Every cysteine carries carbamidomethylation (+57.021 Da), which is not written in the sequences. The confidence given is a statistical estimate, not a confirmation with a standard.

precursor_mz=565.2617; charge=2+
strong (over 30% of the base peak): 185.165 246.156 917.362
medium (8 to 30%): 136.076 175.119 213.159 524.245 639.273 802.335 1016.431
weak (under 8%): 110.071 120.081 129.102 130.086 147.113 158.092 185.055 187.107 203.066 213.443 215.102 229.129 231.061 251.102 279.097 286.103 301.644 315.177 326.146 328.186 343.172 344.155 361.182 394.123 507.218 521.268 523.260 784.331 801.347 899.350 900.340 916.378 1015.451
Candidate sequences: {"IVDYDYN[Deamidated]AR": "99%"}
Calculated monoisotopic mass: 1128.5088 Da
Precursor error: +0.1 ppm
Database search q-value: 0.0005
Assigned peaks:
136.076 imm(Y)
158.092 y1-17
175.119 y1
185.165 a2
187.107 int. VD-28
213.159 b2
215.102 int. VD
229.129 y2-17
246.156 y2
251.102 int. DY-28
279.097 int. DY
328.186 b3
343.172 y3-18
344.155 y3-17
361.182 y3
394.123 int. DYD
507.218 y4-17
524.245 y4
639.273 y5
784.331 y6-18
802.335 y6
899.350 y7-18
900.340 y7-17
917.362 y7
1016.431 y8

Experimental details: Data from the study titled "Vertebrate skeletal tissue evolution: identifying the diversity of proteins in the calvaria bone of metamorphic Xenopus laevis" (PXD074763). Organism(s): Xenopus laevis. Recorded for this sample: material: calvaria bone (frontoparietal); time: stage NF60 (metamorphic tadpole). Digest: trypsin. The instrument was Q Exactive HF-X. Peaks come from MaxQuant's processed lists, in which most multiply charged fragments are given as 1+.